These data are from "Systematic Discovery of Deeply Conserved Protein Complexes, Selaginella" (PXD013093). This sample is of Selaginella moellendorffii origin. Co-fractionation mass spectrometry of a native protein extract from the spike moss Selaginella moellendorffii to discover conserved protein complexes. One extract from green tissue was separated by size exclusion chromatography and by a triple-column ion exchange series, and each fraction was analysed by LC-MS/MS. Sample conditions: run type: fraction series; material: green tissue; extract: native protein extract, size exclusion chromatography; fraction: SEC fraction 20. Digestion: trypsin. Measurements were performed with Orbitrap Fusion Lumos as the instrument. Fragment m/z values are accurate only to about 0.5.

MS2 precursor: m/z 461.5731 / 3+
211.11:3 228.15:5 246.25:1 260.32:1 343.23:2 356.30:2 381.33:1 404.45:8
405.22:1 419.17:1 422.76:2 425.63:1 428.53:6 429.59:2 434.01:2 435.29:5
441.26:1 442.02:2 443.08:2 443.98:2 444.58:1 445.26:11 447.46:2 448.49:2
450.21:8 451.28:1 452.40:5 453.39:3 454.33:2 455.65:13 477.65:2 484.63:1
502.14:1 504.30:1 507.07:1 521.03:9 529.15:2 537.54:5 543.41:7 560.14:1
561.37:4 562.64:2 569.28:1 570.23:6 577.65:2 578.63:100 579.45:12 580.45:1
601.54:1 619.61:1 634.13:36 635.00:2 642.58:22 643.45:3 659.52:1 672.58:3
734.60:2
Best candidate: VQDSSGHAANGVLK [0.99]
Monoisotopic mass: 1381.6950 Da
Explained intensity: 48%
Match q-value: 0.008
Neutral mass: 1381.697 Da
Residues the ladder does not order: S4-H7, A8-K14
Matched peaks: y7 (672.58) | y11 2+ (521.03) | y12 2+ (578.63) | y13 2+ (642.58) | b2 (228.15) | b3 (343.23) | b2-NH3 (211.11) | p-H2O 3+ (455.65)